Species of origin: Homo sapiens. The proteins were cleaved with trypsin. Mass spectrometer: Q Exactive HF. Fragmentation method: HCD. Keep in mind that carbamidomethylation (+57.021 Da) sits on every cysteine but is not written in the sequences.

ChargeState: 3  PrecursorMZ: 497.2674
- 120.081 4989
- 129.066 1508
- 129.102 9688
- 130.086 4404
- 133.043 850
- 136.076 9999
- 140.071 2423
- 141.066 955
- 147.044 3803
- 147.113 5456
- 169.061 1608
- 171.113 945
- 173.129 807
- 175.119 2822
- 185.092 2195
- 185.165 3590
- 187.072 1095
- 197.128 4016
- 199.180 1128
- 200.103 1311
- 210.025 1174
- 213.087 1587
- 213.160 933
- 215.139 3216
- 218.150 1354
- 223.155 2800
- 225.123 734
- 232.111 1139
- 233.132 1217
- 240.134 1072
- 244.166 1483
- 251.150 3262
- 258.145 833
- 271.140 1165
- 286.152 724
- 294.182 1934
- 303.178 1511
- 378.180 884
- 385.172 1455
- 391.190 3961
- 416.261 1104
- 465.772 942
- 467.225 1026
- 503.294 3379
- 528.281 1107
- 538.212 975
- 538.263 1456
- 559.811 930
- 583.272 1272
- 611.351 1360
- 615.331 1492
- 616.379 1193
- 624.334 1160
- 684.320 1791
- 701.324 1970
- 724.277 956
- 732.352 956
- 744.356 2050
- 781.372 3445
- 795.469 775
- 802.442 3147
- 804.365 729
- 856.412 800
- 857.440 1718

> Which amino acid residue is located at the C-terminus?
Arginine, R.

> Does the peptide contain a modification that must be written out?
Nope.

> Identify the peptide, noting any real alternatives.
EIESTKGELSIQR
Match confidence: 0.99

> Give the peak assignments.
- y1, 175.119
- a2, 215.139
- b2-H2O, 225.123
- y2-NH3, 286.152
- y2, 303.178
- y3, 416.261
- y8²⁺, 465.772
- y4, 503.294
- y10²⁺, 559.811
- y11-H2O²⁺, 615.331
- y5, 616.379
- y11²⁺, 624.334
- y7, 802.442
- b8-H2O, 856.412

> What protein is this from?
Protein Spindly (SPDL1, Q96EA4), residues 381 to 393.

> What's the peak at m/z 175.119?
The ion at m/z 175.119 is y1, corresponding to the last residue (R), charge 1+.

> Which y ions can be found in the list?
y1, y2, y3, y4, y5, y7, y8, y10 and y11.

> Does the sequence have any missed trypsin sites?
1, located after K6.